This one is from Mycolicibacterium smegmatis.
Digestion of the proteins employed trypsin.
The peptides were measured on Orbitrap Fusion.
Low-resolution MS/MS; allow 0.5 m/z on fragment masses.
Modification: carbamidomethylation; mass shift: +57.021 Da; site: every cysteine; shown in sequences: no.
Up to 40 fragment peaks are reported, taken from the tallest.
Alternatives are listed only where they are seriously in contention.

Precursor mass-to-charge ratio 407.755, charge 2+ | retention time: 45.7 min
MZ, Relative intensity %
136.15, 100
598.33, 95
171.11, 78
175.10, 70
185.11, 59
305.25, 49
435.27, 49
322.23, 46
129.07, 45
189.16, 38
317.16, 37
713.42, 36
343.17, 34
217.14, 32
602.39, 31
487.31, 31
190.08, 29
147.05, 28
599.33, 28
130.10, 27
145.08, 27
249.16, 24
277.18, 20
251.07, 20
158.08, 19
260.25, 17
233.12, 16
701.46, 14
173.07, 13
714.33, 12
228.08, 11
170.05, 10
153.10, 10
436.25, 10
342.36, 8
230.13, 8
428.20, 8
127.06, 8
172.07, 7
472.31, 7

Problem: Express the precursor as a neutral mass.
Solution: Applying (m/z − 1.00728) × 2 yields 813.495 Da.

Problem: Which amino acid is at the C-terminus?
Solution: It is lysine (K).

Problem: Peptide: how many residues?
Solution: Residue count: 8.

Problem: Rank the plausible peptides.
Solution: LVDGLGLK
Reliability: 99%

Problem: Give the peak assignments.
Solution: 147.05 -> y1 +K | 260.25 -> y2 +L | 317.16 -> y3 +G | 487.31 -> y5 +GL | 602.39 -> y6 +D | 701.46 -> y7 +V | 129.07 -> y1-H2O | 342.36 -> y7-H2O 2+ | 185.11 -> a2

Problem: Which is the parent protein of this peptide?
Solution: Phosphate acetyltransferase (pta, I7FWZ7), residues 297 to 304.

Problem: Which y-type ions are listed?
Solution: y1, y2, y3, y5, y6 and y7.